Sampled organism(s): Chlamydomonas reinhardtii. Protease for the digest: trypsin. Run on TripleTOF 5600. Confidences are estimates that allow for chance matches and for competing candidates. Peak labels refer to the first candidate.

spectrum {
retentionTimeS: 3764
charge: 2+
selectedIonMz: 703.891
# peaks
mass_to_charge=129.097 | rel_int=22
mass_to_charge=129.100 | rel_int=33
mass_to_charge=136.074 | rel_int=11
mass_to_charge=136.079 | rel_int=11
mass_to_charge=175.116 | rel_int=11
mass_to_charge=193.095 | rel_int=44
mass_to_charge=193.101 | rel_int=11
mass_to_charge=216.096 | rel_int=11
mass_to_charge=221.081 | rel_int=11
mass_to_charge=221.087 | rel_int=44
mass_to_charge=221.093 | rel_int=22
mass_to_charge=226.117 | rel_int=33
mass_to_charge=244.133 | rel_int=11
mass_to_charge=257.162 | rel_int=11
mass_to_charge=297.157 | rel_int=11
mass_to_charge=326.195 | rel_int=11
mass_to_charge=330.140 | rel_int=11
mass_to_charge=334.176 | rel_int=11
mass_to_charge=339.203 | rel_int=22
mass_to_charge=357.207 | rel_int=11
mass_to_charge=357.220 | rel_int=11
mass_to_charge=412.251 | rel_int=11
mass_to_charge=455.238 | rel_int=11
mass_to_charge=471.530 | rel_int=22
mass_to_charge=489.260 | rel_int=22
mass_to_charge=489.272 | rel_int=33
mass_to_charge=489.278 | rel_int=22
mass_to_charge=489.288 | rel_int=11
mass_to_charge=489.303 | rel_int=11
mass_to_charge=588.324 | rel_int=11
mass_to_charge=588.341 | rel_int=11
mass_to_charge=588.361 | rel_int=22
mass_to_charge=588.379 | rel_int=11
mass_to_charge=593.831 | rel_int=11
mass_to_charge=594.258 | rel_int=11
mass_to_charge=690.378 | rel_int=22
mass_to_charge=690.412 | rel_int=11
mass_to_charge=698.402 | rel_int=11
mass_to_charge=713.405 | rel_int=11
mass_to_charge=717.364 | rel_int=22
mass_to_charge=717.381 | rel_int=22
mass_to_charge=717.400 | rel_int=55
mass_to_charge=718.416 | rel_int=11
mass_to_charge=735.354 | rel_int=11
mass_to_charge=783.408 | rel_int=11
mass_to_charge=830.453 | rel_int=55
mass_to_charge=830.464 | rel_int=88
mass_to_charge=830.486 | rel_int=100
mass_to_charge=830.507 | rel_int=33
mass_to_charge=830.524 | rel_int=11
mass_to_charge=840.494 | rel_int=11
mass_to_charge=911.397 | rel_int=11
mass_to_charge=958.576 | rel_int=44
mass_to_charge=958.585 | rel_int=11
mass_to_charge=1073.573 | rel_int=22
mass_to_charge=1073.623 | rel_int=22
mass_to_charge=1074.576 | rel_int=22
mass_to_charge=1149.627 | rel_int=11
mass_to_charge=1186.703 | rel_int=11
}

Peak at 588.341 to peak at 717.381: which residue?
A residue mass of 129.043, that of glutamate (E), matches the observed gap of 129.040.

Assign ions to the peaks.
175.116 = y_1 +R, 489.278 = y_4 +SQV, 588.341 = y_5 +V, 717.381 = y_6 +E, 830.464 = y_7 +L, 958.576 = y_8 +K, 1073.573 = y_9 +D, 593.831 = y_10 2+ +L, 221.093 = b_2 +GY, 334.176 = b_3 +L, 690.378 = b_6 +DKL, 257.162 = y_2-NH3, 193.095 = a_2, 136.074 = Imm-Y, 1074.576 = y_9 isotope

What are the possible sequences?
GYLDKLEVSQVR
Confidence: 99%
Close rivals: none in contention

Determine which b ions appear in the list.
b2, b3 and b6.

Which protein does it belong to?
ATP synthase subunit alpha, chloroplastic (atpA, P26526), residues 444 to 455.